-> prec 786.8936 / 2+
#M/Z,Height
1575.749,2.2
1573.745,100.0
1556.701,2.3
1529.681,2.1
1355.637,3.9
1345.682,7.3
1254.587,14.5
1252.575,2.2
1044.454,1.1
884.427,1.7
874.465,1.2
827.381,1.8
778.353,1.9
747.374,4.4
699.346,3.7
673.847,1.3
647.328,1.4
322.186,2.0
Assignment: NLPATYLTPPPNM[Oxidation]K
Match confidence: 60%
Runners-up: none found
Neutral mass: 1571.773 Da
Ions assigned: y6 = 699.35, y12 = 1345.68, b8 = 874.47

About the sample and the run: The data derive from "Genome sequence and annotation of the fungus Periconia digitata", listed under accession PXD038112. Organism of origin: Periconia digitata. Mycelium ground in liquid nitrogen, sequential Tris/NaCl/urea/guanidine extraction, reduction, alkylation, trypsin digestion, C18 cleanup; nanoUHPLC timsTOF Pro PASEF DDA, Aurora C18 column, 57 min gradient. Conditions of this sample: strain: Y3 (CNCM I-4278); material: mycelium. Digestion of the proteins employed trypsin. The instrument in this experiment was timsTOF Pro.